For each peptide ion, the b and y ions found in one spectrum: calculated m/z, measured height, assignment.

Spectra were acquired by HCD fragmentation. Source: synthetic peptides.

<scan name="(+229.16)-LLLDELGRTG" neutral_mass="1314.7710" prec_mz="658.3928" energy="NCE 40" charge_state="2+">
<productMz>177.087 343.254 390.210 456.338 503.294 569.422 570.353 632.336 684.449 747.363 813.492 860.447 926.576 973.531 983.597</productMz>
<intensity>25 76 11 59 40 21 13 83 100 17 60 22 9 38 10</intensity>
<ann>"y2" "b1" "y4" "b2" "y5" "b3" "b8++" "y6" "b4" "y7" "b5" "y8" "b6" "y9" "b7"</ann>
</scan>

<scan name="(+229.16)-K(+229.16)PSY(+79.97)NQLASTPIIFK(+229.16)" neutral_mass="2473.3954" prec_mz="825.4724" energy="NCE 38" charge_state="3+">
<productMz>294.218 376.276 386.260 423.786 474.310 507.775 523.344 564.796 587.428 628.826 636.428 685.368 720.886 749.512 764.402 814.926 846.565 947.613 1034.645 1105.682 1128.585 1218.766 1256.644 1369.728 1440.765</productMz>
<intensity>7 46 4 7 1 3 64 22 40 100 53 59 41 12 8 2 78 8 14 13 3 2 3 2 2</intensity>
<ann>"b1++" "y1" "b3++" "y5++" "y6++" "b4++" "y2" "b5++" "b1" "b6++" "y3" "b7++" "b8++" "y4" "b9++" "b10++" "y5" "y6" "y7" "y8" "b5" "y9" "b6" "b7" "b8"</ann>
</scan>

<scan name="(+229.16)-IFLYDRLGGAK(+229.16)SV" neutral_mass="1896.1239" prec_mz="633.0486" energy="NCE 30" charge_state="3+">
<productMz>205.118 343.254 490.323 508.824 519.303 562.376 566.338 575.845 603.407 647.869 690.435 704.411 747.456 766.470 777.946 860.540 881.497</productMz>
<intensity>5 34 16 100 35 11 4 5 22 8 11 18 35 10 59 17 36</intensity>
<ann>"y2" "b1" "b2" "y8++" "b6++" "y3" "y9++" "b7++" "b3" "y10++" "y5" "y11++" "y6" "b4" "y12++" "y7" "b5"</ann>
</scan>

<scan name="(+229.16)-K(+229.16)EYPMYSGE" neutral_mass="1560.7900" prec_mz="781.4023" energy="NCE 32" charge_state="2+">
<productMz>148.060 205.082 292.114 455.177 488.797 554.317 587.428 635.849 679.365 683.271 707.876 716.471 846.334 879.534 1107.627 1270.691</productMz>
<intensity>12 10 7 6 30 100 10 58 40 13 32 20 4 21 11 3</intensity>
<ann>"y1" "y2" "y3" "y4" "b4++" "b5++" "b1" "b6++" "b7++" "y6" "b8++" "b2" "y7" "b3" "b5" "b6"</ann>
</scan>

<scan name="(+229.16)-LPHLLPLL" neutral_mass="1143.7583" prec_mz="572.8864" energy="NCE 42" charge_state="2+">
<productMz>245.186 342.239 343.254 345.729 402.271 440.307 577.366 690.450 803.534</productMz>
<intensity>23 29 100 32 4 34 89 21 5</intensity>
<ann>"y2" "y3" "b1" "b4++" "b5++" "b2" "b3" "b4" "b5"</ann>
</scan>

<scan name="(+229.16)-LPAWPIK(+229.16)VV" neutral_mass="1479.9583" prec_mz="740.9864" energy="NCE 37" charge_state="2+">
<productMz>343.254 344.252 392.778 440.307 485.818 511.344 569.863 574.413 632.913 682.447 687.497 697.423 784.549 907.560 970.629 1041.666 1138.719</productMz>
<intensity>100 9 3 4 3 18 3 17 14 7 4 18 64 3 10 4 43</intensity>
<ann>"b1" "y4++" "y5++" "b2" "y6++" "b3" "y8++" "y3" "b7++" "b8++" "y4" "b4" "y5" "b6" "y6" "y7" "y8"</ann>
</scan>

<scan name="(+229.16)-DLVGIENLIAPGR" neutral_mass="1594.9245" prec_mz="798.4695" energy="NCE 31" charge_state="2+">
<productMz>175.119 329.193 345.197 400.230 458.281 557.350 614.371 727.455 740.441 856.498 869.484 970.541 1039.589 1083.625 1138.658 1196.709 1251.742 1267.746</productMz>
<intensity>15 76 92 56 77 100 31 36 33 42 36 26 83 34 45 33 32 27</intensity>
<ann>"y1" "y3" "b1" "y4" "b2" "b3" "b4" "b5" "y7" "b6" "y8" "b7" "y10" "b8" "y11" "b9" "y12" "b10"</ann>
</scan>